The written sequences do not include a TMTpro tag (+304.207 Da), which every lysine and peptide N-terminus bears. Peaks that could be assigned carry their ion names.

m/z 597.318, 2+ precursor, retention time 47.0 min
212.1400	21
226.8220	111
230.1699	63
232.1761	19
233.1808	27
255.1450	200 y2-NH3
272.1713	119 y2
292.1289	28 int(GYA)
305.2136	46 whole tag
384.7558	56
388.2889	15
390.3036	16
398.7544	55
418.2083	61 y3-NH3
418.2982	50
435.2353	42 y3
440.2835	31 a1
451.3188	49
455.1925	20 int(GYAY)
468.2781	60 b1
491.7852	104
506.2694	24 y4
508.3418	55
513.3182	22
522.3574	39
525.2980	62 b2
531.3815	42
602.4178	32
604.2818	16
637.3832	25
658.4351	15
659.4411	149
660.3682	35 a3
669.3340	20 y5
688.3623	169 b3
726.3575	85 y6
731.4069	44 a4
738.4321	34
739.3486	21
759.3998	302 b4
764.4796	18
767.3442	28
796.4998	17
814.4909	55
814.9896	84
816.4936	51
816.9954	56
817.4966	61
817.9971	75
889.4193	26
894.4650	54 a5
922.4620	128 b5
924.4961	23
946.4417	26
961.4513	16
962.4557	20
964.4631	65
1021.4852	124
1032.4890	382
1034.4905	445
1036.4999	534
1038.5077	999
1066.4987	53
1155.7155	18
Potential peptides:
  YGYAYPR (0.99)
Modified residues: only the fixed ones | Elemental formula: C51[13C]7H81N11[15N]2O14 | Calculated monoisotopic mass: 1192.6201 Da | Cleavages seen: 5 of 6 | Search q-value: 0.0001 | Precursor neutral mass: 1192.621 Da | Order not fixed by the main ion series: P6-R7
Further peaks fit a co-eluting peptide: IIAGHADATEGK (3+, m/z 597.68): y1 451.3188, y2 508.3418, b2 531.3815, b3 602.4178, y3 637.3832, b4 659.4411, y4 738.4321, b5 796.4998, y6 924.4961

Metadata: The protease used was trypsin. Recorded on Orbitrap Fusion Lumos.